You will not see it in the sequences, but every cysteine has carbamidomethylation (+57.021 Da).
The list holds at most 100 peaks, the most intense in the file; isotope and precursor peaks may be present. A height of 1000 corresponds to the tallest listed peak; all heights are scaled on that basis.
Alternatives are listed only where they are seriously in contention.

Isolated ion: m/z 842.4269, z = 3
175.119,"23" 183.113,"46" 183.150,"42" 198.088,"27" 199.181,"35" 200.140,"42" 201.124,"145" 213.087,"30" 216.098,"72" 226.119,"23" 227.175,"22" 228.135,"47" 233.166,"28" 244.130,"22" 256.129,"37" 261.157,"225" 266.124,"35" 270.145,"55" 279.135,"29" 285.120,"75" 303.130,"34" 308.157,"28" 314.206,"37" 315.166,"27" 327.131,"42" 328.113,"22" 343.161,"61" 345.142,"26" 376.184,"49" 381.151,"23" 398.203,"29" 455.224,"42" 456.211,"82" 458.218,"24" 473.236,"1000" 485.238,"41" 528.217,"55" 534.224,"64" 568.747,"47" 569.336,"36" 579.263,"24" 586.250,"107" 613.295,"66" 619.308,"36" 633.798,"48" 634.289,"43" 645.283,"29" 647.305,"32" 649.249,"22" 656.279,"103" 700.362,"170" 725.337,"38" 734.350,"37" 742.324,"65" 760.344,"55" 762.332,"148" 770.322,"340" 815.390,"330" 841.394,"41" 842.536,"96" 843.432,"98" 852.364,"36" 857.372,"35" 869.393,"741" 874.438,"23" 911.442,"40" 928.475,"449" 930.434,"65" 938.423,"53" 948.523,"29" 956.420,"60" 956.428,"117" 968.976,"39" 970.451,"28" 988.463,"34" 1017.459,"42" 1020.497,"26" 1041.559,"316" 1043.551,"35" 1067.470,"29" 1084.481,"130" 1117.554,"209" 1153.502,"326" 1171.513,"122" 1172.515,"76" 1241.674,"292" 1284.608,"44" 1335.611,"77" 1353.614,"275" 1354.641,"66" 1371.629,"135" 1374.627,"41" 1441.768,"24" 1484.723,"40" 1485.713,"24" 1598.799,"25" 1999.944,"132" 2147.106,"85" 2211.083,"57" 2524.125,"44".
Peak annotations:
183.11 SL-H2O internal
198.09 SQ-H2O internal
199.18 LL-CO internal
200.14 NL-CO internal
201.12 SL internal
213.09 PD internal
216.10 SQ internal
227.18 LL internal
228.14 NL internal
244.13 y2-NH3
261.16 y2
266.12 b2
285.12 SQS-H2O internal
303.13 SQS internal
314.21 LSL internal
315.17 VSQ internal
327.13 PDN internal
343.16 LDN internal
376.18 y3
381.15 b3
455.22 y4-H2O
456.21 y4-NH3
473.24 y4
528.22 b4
534.22 b9-NH3++
633.80 b11-H2O++
634.29 b11-NH3++
656.28 b5
700.36 y6
734.35 b13-NH3++
742.32 a6
770.32 b6
815.39 y7
841.39 a7
852.36 b7-NH3
869.39 b7
911.44 y8-NH3
928.48 y8
956.42 b8
1041.56 y9
1084.48 b9
1153.50 b10-H2O
1171.51 b10
1172.52 b10 13C
1241.67 y11
1284.61 b11
1353.61 b12-H2O
1371.63 b12
1484.72 b13
Top candidate: HQDFQNVSQSLSLLLDNLPDNK 99%
Elemental formula: C109H173N31O38 | Share of listed intensity explained: 72% | Cleavages seen: 18 of 21 | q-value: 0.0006 | Protein's organism: Danio rerio | Precursor neutral mass: 2524.259 Da

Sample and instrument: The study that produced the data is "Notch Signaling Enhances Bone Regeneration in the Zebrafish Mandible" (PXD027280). The sample material stems from Danio rerio. For digestion, trypsin was used. Recorded on Q Exactive HF. Note that fragments of known charge are reported as if singly charged.